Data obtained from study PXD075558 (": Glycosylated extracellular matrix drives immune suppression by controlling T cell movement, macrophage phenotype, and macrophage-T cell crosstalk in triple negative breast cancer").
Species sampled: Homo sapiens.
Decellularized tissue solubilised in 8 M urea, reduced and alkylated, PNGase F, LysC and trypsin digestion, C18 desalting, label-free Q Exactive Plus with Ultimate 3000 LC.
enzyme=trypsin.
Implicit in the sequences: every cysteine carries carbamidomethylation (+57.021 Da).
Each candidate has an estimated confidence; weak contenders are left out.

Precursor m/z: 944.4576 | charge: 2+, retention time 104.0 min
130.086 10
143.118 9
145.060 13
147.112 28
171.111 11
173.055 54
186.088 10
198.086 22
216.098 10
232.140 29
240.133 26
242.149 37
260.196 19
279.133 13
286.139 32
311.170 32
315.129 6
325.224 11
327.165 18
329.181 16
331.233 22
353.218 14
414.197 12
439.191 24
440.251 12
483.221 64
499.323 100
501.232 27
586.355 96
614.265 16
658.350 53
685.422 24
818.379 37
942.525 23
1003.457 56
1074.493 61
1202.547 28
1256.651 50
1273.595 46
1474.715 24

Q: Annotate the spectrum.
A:
499.323  y5+
586.355  y6+
483.221  b4-H2O+
173.055  b1+
1256.651  y12+
242.149  int(LQ)
311.170  int(LQS-H2O)
286.139  b2+
147.112  y1+
501.232  b4+
240.133  int(PAA)
1474.715  y14+
685.422  y7+
942.525  y9+
331.233  y3+
198.086  int(QS-H2O)
260.196  y2+
327.165  int(SPAA)
329.181  int(LQS)
614.265  b5-H2O+
353.218  int(PAAI)
145.060  a1+
414.197  b3+
130.086  y1-NH3+
216.098  int(QS)
315.129  int(ADQ)

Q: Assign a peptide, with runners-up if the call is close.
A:
#1 (carb)-ELQSMADQEQVSPAAIK | fairly confident, 90%

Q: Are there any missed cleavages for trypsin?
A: The peptide contains none.

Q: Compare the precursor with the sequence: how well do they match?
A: The calculated value is m/z 944.4595, and the resulting error is -2.0 ppm.

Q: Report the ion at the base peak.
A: What appears at m/z 499.323 is y5+, namely the last 5 residues (PAAIK), charge 1+.

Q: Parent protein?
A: Pyrroline-5-carboxylate reductase 1, mitochondrial (PYCR1, P32322), residues 267 to 283.